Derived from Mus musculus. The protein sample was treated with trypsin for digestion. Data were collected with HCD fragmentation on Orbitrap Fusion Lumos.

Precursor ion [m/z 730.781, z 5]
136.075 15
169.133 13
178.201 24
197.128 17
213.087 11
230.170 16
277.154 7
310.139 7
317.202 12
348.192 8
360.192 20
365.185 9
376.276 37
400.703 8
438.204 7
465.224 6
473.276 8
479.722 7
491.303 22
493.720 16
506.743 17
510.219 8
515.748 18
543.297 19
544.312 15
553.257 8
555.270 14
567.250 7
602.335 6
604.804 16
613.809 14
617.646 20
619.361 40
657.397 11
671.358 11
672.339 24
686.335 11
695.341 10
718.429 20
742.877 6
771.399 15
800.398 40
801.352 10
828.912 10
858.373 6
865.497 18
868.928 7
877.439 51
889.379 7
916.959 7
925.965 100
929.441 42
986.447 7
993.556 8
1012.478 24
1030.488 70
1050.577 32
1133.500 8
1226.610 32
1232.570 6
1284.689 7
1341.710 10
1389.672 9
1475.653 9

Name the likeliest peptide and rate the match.
(tmt)-SPEEGAETPVYLALLPPDAEGPHGQFVQDK(tmt)
Estimated confidence: near certain

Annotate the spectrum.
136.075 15 immonium Y
169.133 13 int PV-CO
178.201 24 ?
197.128 17 int PV
213.087 11 int PD
230.170 16 tag ion
277.154 7 int YL
310.139 7 int PPD
317.202 12 b1
348.192 8 int YLA
360.192 20 int PVY
365.185 9 ?
376.276 37 y1
400.703 8 ?
438.204 7 ?
465.224 6 ?
473.276 8 int PVYL
479.722 7 ?
491.303 22 y2
493.720 16 ?
506.743 17 ?
510.219 8 int PPDAE
515.748 18 ?
543.297 19 b3
544.312 15 int PVYLA
553.257 8 ?
555.270 14 ?
567.250 7 ?
602.335 6 y3-NH3
604.804 16 ?
613.809 14 ?
617.646 20 y15³⁺
619.361 40 y3
657.397 11 int PVYLAL
671.358 11 y10²⁺
672.339 24 b4
686.335 11 ?
695.341 10 ?
718.429 20 y4
742.877 6 ?
771.399 15 y12²⁺
800.398 40 b6
801.352 10 ?
828.912 10 y13²⁺
858.373 6 ?
865.497 18 y5
868.928 7 y14-NH3²⁺
877.439 51 y14²⁺
889.379 7 ?
916.959 7 y15-H2O²⁺
925.965 100 y15²⁺
929.441 42 b7
986.447 7 ?
993.556 8 y6
1012.478 24 b8-H2O
1030.488 70 b8
1050.577 32 y7
1133.500 8 ?
1226.610 32 b10
1232.570 6 ?
1284.689 7 y9
1341.710 10 y10
1389.672 9 b11
1475.653 9 ?

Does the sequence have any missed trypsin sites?
Zero.